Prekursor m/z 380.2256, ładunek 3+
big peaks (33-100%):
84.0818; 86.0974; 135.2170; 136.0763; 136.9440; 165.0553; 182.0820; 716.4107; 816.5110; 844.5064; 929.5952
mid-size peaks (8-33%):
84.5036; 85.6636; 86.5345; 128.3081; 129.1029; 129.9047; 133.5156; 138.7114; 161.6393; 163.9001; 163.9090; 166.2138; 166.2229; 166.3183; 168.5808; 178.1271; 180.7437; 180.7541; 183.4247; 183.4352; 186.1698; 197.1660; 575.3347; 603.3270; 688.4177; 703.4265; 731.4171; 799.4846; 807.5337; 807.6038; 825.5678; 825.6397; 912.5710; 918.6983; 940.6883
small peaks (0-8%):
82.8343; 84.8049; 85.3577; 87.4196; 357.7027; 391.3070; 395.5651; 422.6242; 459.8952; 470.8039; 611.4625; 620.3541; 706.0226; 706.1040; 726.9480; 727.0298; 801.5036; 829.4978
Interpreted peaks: 182.0820 y1 | 731.4171 b6 | 844.5064 b7 | 357.7027 b6-NH3^2+ | 703.4265 a6 | 816.5110 a7 | 84.0818 Imm-K-NH3 | 86.0974 Imm-L/I | 136.0763 Imm-Y
Best match: KIADRFLLY 90%
Mods: none
Chemical formula: C55H87N13O13
Calculated mass: 1137.6546 Da
Error: +0.3 ppm
Explained intensity: 32%
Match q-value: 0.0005
Protein: LIM domain transcription factor LMO4 (LMO4, P61968)
Location: 29-37
Taxon: Homo sapiens
Order taken from the database: K1-F6

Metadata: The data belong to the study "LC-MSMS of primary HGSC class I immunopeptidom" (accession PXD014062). The sample analysed here came from Homo sapiens. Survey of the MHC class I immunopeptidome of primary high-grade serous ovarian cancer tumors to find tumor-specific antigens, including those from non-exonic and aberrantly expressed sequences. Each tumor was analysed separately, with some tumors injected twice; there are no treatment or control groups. Conditions of this sample: material: ovarian tumor tissue; clinical group: high-grade serous ovarian carcinoma; extract: MHC class I immunoprecipitated peptides (W6/32). The workflow contained no protease digestion step. Instrument: Q Exactive HF.